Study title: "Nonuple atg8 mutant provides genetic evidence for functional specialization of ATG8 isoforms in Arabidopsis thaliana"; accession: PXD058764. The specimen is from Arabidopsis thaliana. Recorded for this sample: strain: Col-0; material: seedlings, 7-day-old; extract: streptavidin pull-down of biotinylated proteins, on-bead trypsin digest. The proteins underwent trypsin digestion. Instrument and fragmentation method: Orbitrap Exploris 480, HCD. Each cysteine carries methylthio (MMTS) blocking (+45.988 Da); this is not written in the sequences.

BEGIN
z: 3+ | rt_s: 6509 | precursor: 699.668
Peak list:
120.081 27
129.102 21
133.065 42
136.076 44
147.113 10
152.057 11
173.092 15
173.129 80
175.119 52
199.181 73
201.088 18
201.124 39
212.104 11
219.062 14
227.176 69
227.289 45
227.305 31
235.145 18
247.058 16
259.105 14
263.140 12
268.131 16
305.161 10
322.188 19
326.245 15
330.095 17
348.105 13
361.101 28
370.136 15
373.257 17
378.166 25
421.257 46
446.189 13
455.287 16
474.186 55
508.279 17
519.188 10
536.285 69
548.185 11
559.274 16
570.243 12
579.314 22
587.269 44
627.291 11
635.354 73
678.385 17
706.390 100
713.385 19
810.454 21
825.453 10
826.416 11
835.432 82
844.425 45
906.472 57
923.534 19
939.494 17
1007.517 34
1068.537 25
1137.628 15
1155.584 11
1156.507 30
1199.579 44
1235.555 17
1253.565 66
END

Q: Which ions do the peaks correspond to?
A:
120.081  immonium F
173.092  internal TA
175.119  y1+
199.181  a2+
201.088  internal AE
219.062  internal PC-CO
227.176  b2+
247.058  internal PC
259.105  internal GSN
305.161  y2-NH3+
322.188  y2+
326.245  b3+
330.095  internal PCT-H2O
348.105  internal PCT
421.257  y3+
455.287  b4+
536.285  y4+
548.185  internal PCTAE
570.243  y10-NH3++
627.291  y11++
635.354  y5+
706.390  y6+
713.385  b7+
826.416  b8-H2O+
835.432  y7+
844.425  b8+
906.472  y8+
1007.517  y9+
1156.507  y10+
1235.555  y11-H2O+
1253.565  y11+

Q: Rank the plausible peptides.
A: LLVEGSNMPCTAEAVDVFR
Posterior probability: 0.99

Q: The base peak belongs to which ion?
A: The signal at m/z 706.390 corresponds to y6+, namely the last 6 residues (AVDVFR), charge 1+.

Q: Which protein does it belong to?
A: glutamate dehydrogenase (NADP(+)) (At1g51720, F4I9M9), residues 527 to 545 (other genes whose proteins hold it: 2).

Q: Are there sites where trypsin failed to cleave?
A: It has none.

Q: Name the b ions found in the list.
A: b2, b3, b4, b7 and b8.